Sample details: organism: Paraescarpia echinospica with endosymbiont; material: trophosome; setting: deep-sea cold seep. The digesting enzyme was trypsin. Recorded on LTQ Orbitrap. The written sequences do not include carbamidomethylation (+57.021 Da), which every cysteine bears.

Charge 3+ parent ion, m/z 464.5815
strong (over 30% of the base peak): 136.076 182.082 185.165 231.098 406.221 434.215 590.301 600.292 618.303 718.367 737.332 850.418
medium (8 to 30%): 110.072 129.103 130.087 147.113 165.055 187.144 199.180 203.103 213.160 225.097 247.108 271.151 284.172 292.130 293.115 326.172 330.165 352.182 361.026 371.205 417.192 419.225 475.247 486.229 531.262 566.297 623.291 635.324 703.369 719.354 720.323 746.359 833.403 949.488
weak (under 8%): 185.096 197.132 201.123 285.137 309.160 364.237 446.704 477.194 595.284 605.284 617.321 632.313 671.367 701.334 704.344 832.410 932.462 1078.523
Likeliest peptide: VLTEVLNHDSHK
How sure: 0.99
Next best: none
Mods: none
Chemical formula: C60H98N18O20
Precursor error: +1.6 ppm
Matched intensity: 29%
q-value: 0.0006
Order not fixed by the main ion series: V1-L2
Fragment assignments:
y1 +K 147.113
y2 +H 284.172
y3 +S 371.205
y4 +D 486.229
y5 +H 623.291
y6 +N 737.332
y7 +L 850.418
y8 +V 949.488
y8++ 475.247
y9 +E 1078.523
b2 +VL 213.160
y1-H2O 129.103
y1-NH3 130.087
y5-H2O 605.284
y7-H2O 832.410
y8-NH3 932.462
a2 185.165
internal TEV 330.165
Imm-H 110.072